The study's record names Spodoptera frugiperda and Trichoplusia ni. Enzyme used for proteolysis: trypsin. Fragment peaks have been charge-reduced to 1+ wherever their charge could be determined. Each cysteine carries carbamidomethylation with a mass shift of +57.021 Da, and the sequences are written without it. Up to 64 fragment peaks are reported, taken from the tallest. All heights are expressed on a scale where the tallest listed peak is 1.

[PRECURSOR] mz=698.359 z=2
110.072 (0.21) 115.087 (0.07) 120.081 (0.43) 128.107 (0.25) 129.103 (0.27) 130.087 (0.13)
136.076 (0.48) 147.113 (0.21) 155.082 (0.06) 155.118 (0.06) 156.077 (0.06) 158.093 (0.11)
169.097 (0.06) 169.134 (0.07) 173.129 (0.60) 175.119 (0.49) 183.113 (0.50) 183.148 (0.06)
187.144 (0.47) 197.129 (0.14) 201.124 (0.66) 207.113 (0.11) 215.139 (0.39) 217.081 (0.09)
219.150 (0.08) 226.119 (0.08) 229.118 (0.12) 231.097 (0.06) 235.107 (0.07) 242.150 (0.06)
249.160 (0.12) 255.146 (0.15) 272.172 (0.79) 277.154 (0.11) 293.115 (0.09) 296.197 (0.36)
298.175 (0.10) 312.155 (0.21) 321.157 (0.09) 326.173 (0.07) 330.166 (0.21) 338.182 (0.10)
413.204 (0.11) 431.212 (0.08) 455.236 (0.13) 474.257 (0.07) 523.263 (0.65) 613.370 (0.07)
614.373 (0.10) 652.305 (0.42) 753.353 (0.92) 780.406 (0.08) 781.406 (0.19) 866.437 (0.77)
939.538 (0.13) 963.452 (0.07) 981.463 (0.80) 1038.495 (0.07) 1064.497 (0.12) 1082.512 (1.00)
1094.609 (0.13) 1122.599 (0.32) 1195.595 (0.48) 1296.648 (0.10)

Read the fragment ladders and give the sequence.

Precursor m/z 698.359, charge 2+, neutral mass 1394.703 Da.

y series, C-terminal residue first, counted from water plus a proton (19.018):
y1 175.119: +156.101 = R
y2 338.182: +163.063 = Y
y4 523.263: +185.081 = possibly A + N, or G + Q (order not shown)
y5 652.305: +129.042 = E
y6 753.353: +101.048 = T
y7 866.437: +113.084 = L/I
y8 981.463: +115.026 = D
y9 1082.512: +101.049 = T
y10 1195.595: +113.083 = L/I
y11 1296.648: +101.053 = T
The whole peptide (MH+) lies 99.06 above the last y ion, matching V

Reading, N- to C-terminus: VTLTDLTE[gap 185.081]YR (unresolved stretches are given as masses). L = Leu or Ile.

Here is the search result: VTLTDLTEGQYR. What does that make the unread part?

GQ accounts for the 185.081 gap (calc. 185.080).
Peptide mass: 1394.704 Da (calculated).

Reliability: 0.99
Ions assigned: 1082.512 y9, 753.353 y6, 981.463 y8, 866.437 y7, 201.124 b2, 523.263 y4, 173.129 a2, 183.113 b2-H2O, 175.119 y1, 136.076 imm. Y, 1195.595 y10, 187.144 int TL-CO, 652.305 y5, 215.139 int TL, 296.197 b3-H2O, 330.166 int LTD, 312.155 int LTD-H2O, 197.129 int TL-H2O, 1064.497 y9-H2O, 229.118 int DL, 158.093 y1-NH3, 1296.648 y11, 338.182 y2, 217.081 int TD, 321.157 y2-NH3, 431.212 int TLTD, 963.452 y8-H2O, 231.097 int TE